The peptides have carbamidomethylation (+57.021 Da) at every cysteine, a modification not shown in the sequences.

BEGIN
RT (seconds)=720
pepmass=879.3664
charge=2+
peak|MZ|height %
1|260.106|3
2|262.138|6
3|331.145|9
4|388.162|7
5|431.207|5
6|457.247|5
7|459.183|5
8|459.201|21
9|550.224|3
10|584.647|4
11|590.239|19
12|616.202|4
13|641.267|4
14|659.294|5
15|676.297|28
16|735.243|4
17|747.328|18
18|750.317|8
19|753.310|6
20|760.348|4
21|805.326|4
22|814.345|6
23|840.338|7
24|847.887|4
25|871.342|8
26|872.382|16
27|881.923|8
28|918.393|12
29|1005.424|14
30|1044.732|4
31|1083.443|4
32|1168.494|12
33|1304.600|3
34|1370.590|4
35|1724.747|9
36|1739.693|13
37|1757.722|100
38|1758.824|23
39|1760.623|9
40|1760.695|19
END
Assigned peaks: {"262.138": "y2 +DK", "676.297": "y6", "747.328": "y7 +A", "918.393": "y9 +GN", "1005.424": "y10 +S", "1168.494": "y11 +Y", "1370.590": "y13 +AM", "260.106": "b2 +MQ", "388.162": "b3 +Q", "459.201": "b4 +A", "590.239": "b5 +M", "753.310": "b6 +Y", "840.338": "b7 +S", "641.267": "y12-H2O^2", "805.326": "y15-NH3^2", "431.207": "a4", "1757.722": "p", "331.145": "int. QAM"}
Plausible peptides: {"MQQAMYSGNAPADMDK": "confident"}
Share of listed intensity explained: 63%
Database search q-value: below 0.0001
Protein: Trigger factor (tig, B2UQZ3)
Protein positions: 327-342
Neutral mass: 1756.718 Da

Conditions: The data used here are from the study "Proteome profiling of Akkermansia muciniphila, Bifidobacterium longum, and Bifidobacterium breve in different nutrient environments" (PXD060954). Source species: Akkermansia muciniphila ATCC BAA-835. Recorded for this sample: strain: ATCC BAA-835; treatment: monoculture; medium: BHI base medium; material: cell pellet; time: 24 h. Proteins were digested with trypsin. Instrument used: timsTOF Pro.